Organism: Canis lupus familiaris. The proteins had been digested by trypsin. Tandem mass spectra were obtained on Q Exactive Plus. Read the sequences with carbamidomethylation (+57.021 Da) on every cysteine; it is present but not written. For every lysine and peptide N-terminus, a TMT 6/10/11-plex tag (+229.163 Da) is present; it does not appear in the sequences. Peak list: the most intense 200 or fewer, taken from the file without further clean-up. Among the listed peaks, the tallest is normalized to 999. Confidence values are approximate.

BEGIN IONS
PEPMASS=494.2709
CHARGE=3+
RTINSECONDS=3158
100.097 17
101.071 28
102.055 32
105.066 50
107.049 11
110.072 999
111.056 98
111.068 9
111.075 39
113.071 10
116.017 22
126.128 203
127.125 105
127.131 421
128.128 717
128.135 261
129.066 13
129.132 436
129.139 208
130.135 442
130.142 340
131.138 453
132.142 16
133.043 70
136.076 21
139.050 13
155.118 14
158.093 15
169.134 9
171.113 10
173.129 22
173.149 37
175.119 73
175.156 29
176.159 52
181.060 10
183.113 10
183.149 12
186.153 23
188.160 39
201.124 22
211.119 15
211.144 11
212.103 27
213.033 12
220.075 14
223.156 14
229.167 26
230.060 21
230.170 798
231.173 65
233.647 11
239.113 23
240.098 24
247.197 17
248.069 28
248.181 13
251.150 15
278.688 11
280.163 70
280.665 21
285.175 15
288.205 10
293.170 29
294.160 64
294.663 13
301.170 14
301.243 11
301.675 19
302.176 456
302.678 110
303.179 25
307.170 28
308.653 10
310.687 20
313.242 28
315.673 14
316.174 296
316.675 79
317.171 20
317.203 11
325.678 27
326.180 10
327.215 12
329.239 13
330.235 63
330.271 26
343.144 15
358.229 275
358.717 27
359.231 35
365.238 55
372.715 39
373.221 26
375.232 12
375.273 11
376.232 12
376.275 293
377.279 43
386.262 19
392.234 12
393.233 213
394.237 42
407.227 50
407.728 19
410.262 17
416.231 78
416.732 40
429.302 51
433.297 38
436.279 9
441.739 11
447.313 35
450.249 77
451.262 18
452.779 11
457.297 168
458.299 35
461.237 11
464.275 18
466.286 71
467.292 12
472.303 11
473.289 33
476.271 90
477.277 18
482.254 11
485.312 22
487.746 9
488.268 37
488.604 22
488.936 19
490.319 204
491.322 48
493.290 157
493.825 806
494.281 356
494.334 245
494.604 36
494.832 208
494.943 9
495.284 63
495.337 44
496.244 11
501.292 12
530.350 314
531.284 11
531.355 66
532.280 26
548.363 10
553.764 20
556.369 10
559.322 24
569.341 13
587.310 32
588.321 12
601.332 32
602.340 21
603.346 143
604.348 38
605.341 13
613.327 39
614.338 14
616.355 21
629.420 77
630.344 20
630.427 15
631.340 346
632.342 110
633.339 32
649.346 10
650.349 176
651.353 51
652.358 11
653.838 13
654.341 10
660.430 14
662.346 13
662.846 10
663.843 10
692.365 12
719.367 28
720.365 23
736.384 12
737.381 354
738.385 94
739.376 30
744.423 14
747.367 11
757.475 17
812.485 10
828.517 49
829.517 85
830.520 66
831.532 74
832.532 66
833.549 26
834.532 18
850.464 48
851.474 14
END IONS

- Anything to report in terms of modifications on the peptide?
  None to report.

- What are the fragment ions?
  [(376.275, "y1"), (490.319, "y2"), (650.349, "y3"), (325.678, "y3^2"), (737.381, "y4"), (850.464, "y5"), (393.233, "b1"), (631.340, "b3"), (316.174, "b3^2"), (744.423, "b4"), (372.715, "b4^2"), (416.231, "b5^2"), (496.244, "b6^2"), (473.289, "y2-NH3"), (632.342, "y3-H2O"), (719.367, "y4-H2O"), (476.271, "b2-H2O"), (613.327, "b3-H2O"), (307.170, "b3-H2O^2"), (407.227, "b5-H2O^2"), (365.238, "a1"), (466.286, "a2"), (603.346, "a3"), (488.268, "prec-H2O^3"), (173.129, "internal LS-CO"), (183.113, "internal LS-H2O"), (201.124, "internal LS"), (211.119, "internal TH-CO"), (220.075, "internal SC-CO"), (223.156, "internal HL-CO"), (230.060, "internal SC-H2O"), (239.113, "internal TH"), (248.069, "internal SC"), (251.150, "internal HL"), (110.072, "H immonium"), (133.043, "C(cam) immonium"), (136.076, "Y immonium"), (230.170, "cleaved tag"), (126.128, "tag reporter"), (127.125, "tag reporter"), (127.131, "tag reporter"), (128.128, "tag reporter"), (128.135, "tag reporter"), (129.132, "tag reporter"), (129.139, "tag reporter"), (130.135, "tag reporter"), (130.142, "tag reporter"), (131.138, "tag reporter"), (111.075, "H immonium 13C"), (132.142, "tag reporter 13C"), (231.173, "cleaved tag 13C"), (316.675, "b3^2 13C"), (326.180, "y3^2 13C"), (377.279, "y1 13C"), (394.237, "b1 13C"), (407.728, "b5-H2O^2 13C"), (416.732, "b5^2 13C"), (467.292, "a2 13C"), (477.277, "b2-H2O 13C"), (488.604, "prec-H2O^3 13C"), (488.936, "prec-H2O^3 13C2"), (491.322, "y2 13C"), (604.348, "a3 13C"), (651.353, "y3 13C"), (652.358, "y3 13C2"), (720.365, "y4-H2O 13C"), (738.385, "y4 13C"), (851.474, "y5 13C")]

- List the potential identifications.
  YTHLSCNK
P(correct): 99%

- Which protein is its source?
  Complement factor I (CFI, A0A8I3Q318), residues 55 to 62.